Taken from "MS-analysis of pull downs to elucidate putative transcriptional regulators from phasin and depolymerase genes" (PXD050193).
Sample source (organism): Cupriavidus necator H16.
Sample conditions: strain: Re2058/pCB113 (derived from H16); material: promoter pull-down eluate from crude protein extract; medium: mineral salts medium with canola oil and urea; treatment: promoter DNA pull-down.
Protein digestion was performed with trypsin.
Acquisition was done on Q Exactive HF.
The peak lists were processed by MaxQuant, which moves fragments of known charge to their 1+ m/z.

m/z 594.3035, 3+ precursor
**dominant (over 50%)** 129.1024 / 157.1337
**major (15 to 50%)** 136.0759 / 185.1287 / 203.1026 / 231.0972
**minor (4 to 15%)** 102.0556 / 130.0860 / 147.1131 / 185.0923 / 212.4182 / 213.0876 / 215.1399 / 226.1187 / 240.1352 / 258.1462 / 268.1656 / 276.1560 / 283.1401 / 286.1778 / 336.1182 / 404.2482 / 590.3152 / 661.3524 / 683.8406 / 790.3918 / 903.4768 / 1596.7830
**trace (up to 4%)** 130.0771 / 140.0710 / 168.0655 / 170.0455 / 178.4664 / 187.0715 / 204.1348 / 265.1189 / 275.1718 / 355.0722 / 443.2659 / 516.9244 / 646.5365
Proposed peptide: ALTEYGDKLEAGEKEK
Confidence in the match: confident, 99%
Mods: none; Error: -0.2 ppm; Explained intensity: 86%; Protein: Chaperone protein DnaK (dnaK, Q0K757); Measured neutral mass: 1779.889 Da
Peak labels: 147.11 is y1 +K, 276.16 is y2 +E, 404.25 is y3 +K, 590.32 is y5 +GE, 661.35 is y6 +A, 790.39 is y7 +E, 903.48 is y8 +L, 683.84 is y12^2, 1596.78 is y14 +TE, 185.13 is b2 +AL, 286.18 is b3 +T, 129.10 is y1-H2O, 130.09 is y1-NH3, 258.15 is y2-H2O, 268.17 is b3-H2O, 157.13 is a2, 187.07 is internal-GE, 203.10 is internal-TE-CO, 213.09 is internal-TE-H2O, 215.14 is internal-LT, 231.10 is internal-TE, 336.12 is internal-YGD, 102.06 is immonium E, 136.08 is immonium Y